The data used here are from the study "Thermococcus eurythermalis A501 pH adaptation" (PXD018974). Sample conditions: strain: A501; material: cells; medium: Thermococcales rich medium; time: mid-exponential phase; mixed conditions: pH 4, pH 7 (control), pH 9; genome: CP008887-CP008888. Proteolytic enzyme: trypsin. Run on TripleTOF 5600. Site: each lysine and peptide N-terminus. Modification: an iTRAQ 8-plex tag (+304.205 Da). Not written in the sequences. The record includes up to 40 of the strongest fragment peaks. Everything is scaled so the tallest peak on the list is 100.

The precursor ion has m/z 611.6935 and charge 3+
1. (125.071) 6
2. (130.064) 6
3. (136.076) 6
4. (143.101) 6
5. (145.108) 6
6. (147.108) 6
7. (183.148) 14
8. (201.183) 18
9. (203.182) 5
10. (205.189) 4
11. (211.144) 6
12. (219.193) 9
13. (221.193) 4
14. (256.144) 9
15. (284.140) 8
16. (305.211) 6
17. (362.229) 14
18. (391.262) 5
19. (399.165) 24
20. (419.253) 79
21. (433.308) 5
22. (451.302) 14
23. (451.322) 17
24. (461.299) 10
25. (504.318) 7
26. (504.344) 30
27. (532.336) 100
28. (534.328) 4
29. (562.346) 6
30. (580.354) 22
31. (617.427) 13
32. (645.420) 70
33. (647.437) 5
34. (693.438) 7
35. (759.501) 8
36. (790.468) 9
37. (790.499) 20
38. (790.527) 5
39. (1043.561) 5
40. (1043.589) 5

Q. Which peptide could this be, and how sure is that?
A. NLLPWDPLEK
Confidence: 0.99

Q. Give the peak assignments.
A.
183.148 → internal LP-CO
211.144 → internal LP
256.144 → internal PW-CO
284.140 → internal PW
305.211 → cleaved tag
391.262 → a_1
399.165 → internal PWD
419.253 → b_1
433.308 → y_1-H2O
451.322 → y_1
504.344 → a_2
532.336 → b_2
562.346 → y_2-H2O
580.354 → y_2
617.427 → a_3
645.420 → b_3
693.438 → y_3
790.499 → y_4
1043.589 → b_6

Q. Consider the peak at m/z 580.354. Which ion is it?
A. The signal at m/z 580.354 corresponds to y_2, namely the last 2 residues (EK), charge 1+.